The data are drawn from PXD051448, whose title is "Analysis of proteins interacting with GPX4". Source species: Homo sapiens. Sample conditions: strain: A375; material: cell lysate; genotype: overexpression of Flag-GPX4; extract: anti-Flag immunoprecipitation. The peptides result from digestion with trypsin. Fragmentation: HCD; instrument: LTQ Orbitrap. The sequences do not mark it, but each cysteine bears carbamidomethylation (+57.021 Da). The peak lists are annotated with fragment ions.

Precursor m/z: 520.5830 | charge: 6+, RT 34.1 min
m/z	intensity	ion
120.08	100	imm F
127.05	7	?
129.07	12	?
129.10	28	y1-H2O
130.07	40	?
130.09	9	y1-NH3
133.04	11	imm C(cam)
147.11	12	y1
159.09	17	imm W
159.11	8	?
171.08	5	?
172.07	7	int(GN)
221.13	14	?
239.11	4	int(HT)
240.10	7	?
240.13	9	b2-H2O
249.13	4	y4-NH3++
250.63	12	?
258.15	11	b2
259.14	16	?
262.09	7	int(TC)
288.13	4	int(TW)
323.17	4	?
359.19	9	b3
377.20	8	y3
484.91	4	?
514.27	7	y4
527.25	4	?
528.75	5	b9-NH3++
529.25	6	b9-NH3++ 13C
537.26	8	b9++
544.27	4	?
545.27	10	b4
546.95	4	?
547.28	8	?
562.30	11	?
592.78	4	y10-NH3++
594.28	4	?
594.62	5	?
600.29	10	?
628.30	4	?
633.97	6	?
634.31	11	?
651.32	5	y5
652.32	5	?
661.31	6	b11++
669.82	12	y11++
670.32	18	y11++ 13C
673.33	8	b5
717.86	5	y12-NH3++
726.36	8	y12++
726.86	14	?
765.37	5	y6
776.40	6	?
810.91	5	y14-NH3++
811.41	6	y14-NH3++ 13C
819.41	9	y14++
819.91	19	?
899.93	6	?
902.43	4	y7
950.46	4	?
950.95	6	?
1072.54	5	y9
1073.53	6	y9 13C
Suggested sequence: KETWQQGNTFTCSVLHEGLHNHHTEK
Certainty: near certain, 99%
Modifications: only the fixed ones
Calculated mass: 3117.4475 Da
Share of listed intensity explained: 59%
Bond coverage: 16 of 25
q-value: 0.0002
Residues the ladder does not order: K1-E2, Q6-T9, F10-T11, S13-V14, H16-E17, G18-L19, T24-E25